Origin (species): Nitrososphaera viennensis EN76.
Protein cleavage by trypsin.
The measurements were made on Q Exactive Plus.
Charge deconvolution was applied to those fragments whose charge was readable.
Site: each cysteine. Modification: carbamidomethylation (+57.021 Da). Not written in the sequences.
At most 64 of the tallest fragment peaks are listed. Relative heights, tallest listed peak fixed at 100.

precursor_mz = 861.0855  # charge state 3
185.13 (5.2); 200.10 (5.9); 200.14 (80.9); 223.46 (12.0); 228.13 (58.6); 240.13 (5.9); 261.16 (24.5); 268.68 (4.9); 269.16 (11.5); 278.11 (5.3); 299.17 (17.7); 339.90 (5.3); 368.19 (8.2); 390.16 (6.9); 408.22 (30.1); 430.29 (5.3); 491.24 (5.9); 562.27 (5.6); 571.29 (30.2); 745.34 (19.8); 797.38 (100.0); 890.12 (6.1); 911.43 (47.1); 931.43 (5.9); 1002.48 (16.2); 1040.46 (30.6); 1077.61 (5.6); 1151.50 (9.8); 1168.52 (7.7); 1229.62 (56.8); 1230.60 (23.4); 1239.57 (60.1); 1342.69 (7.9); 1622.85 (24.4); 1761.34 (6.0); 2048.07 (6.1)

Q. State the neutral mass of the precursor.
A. The expression (m/z − 1.00728) × 3 evaluates to 2580.235 Da.

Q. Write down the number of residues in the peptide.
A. It has 23 residues.

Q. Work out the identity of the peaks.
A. [(185.13, "LA internal"), (200.10, "AQ internal"), (200.14, "a(2)"), (228.13, "b(2)"), (261.16, "y(2)"), (299.17, "b(3)"), (368.19, "b(4)-H2O"), (390.16, "PEY internal"), (408.22, "y(3)"), (571.29, "y(4)"), (797.38, "y(6)"), (911.43, "y(7)"), (1040.46, "y(8)"), (1151.50, "y(9)-NH3"), (1168.52, "y(9)"), (1229.62, "b(12)"), (1239.57, "y(10)"), (1342.69, "b(13)")]

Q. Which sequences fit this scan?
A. NLASVKEGETAEIAQENPEYFNK
ID confidence: high, 99%
Not ruled out: none

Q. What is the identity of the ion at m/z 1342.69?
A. The peak at m/z 1342.69 is b(13): the first 13 residues (NLASVKEGETAEI), charge 1+.

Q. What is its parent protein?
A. 4-hydroxybutyryl-CoA dehydratase (NVIE_017160, A0A060HL93), residues 474 to 496.

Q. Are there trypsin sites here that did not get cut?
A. n = 1; after K6.

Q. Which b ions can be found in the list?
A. b2, b3, b12 and b13.